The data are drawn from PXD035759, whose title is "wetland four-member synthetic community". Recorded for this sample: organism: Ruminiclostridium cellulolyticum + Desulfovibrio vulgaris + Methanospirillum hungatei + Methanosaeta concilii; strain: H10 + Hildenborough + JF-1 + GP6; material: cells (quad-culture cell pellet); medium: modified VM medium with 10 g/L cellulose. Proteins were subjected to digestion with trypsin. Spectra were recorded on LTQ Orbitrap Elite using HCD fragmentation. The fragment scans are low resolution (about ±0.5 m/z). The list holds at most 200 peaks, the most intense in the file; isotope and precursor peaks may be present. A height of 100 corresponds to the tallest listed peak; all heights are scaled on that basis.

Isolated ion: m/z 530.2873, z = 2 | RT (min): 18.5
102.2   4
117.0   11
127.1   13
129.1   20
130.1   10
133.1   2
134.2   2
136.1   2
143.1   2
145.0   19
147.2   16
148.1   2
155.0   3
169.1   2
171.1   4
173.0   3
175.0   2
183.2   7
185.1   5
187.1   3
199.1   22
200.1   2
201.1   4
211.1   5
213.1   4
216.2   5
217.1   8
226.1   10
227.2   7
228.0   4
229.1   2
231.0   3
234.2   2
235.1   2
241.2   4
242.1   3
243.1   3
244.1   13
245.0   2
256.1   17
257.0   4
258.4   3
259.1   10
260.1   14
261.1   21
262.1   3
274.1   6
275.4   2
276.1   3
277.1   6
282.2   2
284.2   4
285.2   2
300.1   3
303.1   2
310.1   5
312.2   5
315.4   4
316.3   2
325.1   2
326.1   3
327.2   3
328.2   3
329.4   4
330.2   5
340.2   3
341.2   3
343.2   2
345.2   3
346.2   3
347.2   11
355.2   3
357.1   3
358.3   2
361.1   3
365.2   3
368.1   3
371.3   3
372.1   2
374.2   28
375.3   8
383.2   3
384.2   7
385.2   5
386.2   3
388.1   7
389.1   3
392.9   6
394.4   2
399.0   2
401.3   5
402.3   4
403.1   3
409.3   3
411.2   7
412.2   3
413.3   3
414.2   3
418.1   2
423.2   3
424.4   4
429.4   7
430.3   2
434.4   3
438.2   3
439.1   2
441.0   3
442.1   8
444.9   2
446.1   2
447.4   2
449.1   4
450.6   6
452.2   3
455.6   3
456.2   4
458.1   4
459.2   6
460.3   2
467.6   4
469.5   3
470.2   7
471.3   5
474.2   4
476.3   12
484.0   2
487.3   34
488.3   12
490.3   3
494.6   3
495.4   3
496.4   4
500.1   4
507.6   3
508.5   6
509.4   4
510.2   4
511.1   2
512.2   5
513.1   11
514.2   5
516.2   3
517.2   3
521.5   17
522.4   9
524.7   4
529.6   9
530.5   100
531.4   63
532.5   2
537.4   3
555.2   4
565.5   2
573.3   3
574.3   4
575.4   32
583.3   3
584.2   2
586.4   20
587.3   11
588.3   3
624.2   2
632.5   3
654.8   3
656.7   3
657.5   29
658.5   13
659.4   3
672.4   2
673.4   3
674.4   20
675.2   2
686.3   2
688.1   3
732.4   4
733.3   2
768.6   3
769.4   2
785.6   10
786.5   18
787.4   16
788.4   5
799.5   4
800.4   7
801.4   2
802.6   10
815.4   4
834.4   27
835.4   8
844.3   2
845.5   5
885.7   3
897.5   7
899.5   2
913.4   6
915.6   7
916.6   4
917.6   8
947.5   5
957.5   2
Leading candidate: GSEEAVILNK
Match confidence: secure, 99%
Mods: none | Monoisotopic mass: 1058.5608 Da | Mass error: -0.7 ppm | Share of listed intensity explained: 26% | Source protein: Acetate kinase (ackA, B8I447) | Location: 46-55
Marked peaks:
y4 487.3
y6 657.5
y3 374.2
y2 261.1
y1-H2O 129.1
y5 586.4
b2 145.0
y7 786.5
b3-H2O 256.1
precursor-H2O++ 521.5
y1 147.2
b2-H2O 127.1
y6 M+1 658.5
y4 M+1 488.3
a2 117.0
y3 M+1 375.3
y8 915.6
b3 274.1
b9 913.4
b8 799.5
y8 M+1 916.6
b5-H2O 456.2
b5 474.2
b6-H2O 555.2
b4 403.1
b6 573.3
b7 686.3